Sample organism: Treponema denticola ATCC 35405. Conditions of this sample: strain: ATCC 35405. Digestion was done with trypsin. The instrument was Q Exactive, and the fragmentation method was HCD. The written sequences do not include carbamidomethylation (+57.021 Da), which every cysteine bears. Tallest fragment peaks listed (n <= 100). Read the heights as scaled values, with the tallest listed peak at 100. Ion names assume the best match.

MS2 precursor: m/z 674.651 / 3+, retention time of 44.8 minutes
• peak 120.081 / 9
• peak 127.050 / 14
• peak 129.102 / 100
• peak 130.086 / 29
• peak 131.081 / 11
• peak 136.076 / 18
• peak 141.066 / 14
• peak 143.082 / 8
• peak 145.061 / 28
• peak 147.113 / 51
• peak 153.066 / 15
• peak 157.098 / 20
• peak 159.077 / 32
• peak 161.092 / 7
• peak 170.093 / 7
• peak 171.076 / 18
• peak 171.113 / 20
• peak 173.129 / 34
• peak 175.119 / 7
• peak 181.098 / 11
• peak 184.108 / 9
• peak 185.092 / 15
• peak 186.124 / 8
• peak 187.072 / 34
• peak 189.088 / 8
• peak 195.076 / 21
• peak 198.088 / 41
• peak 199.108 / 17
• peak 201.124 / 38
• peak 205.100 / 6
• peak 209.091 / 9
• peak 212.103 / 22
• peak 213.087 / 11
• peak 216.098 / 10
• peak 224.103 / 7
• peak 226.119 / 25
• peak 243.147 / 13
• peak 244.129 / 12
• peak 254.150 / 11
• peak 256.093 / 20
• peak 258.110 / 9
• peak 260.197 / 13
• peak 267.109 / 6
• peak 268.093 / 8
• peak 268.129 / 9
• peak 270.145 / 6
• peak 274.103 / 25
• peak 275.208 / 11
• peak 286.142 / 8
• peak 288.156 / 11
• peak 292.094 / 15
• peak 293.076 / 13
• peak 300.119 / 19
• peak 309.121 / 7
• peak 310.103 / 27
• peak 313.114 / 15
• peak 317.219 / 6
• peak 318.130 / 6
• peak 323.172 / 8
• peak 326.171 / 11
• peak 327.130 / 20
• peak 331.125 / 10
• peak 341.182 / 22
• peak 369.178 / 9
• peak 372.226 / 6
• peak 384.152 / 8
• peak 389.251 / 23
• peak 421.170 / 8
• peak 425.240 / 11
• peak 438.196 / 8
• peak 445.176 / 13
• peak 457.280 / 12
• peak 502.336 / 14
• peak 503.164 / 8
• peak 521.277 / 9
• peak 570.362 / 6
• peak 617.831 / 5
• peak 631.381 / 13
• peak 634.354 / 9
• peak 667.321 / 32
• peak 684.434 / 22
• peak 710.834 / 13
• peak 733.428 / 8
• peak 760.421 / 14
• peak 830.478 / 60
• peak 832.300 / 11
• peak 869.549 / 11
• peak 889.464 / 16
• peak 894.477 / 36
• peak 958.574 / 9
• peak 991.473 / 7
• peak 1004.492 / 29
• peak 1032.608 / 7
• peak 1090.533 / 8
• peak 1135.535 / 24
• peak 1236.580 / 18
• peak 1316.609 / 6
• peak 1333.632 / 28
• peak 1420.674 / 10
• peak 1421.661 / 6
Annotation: 147.113 -> y1, 275.208 -> y2, 389.251 -> y3, 502.336 -> y4, 631.381 -> y5, 760.421 -> y6, 889.464 -> y7, 1004.492 -> y8, 1135.535 -> y9, 1236.580 -> y10, 1333.632 -> y11, 667.321 -> y11²⁺, 1420.674 -> y12, 710.834 -> y12²⁺, 145.061 -> b2, 216.098 -> b3, 331.125 -> b4, 129.102 -> y1-H2O, 130.086 -> y1-NH3, 372.226 -> y3-NH3, 1316.609 -> y11-NH3, 127.050 -> b2-H2O, 198.088 -> b3-H2O, 313.114 -> b4-H2O, 384.152 -> b5-H2O, 256.093 -> SAD-H2O internal, 258.110 -> ADA internal, 268.129 -> SPT-H2O internal, 270.145 -> SLS-H2O internal, 274.103 -> SAD internal, 286.142 -> SPT internal, 288.156 -> SLS internal, 445.176 -> PTMD internal, 503.164 -> DEEE internal
Peptide call: GSADASLSPTMDEEEINKK, high
Chemical formula: C82H136N22O35S; Matched intensity: 42%; Bonds covered: 15 of 18; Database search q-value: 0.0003; Species: Treponema denticola; Precursor neutral mass: 2020.931 Da